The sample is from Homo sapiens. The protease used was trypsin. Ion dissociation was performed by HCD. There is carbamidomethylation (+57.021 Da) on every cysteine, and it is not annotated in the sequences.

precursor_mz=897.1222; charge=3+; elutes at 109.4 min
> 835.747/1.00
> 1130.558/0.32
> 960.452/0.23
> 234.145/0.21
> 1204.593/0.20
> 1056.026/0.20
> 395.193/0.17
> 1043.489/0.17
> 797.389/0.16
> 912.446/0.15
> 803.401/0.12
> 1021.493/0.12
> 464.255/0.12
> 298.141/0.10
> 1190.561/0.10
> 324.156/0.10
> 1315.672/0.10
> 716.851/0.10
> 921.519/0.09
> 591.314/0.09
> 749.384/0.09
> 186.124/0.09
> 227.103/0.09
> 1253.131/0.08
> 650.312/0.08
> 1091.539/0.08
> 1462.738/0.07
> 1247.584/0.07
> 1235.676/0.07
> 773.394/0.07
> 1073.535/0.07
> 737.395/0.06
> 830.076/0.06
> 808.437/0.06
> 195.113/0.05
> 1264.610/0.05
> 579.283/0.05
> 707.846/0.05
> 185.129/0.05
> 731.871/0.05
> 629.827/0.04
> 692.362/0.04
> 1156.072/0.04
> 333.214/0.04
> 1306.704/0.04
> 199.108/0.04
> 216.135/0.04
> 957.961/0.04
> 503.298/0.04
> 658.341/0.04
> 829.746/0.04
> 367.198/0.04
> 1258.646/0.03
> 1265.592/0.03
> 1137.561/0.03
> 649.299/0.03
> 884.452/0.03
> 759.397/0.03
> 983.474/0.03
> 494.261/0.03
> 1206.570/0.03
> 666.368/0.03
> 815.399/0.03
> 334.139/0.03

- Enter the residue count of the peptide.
  Peptide length = 25 residues.

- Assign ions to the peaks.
  234.15 [y2+ +SK], 333.21 [y3+ +V], 464.26 [y4+ +M], 579.28 [y5+ +D], 650.31 [y6+ +A], 797.39 [y7+ +F], 960.45 [y8+ +Y], 1073.54 [y9+ +I], 1130.56 [y10+ +G], 1258.65 [y11+ +K], 629.83 [y11++], 1315.67 [y12+ +G], 658.34 [y12++], 1462.74 [y13+ +F], 731.87 [y13++], 957.96 [y17++], 1091.54 [y20++ +APV], 1156.07 [y21++ +E], 1204.59 [y22++ +P], 803.40 [y22+++], 1253.13 [y23++ +P], 835.75 [y23+++], 185.13 [b2+ +IA], 1056.03 [b20++], 216.14 [y2-H2O+], 298.14 [internal PEA], 324.16 [internal PPE], 334.14 [internal FAD], 395.19 [internal APPE], 494.26 [internal PEAPV], 591.31 [internal PPEAPV], 649.30 [internal PVTGYM]

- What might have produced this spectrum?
  IAPPEAPVTGYMFGKGIYFADMVSK, confident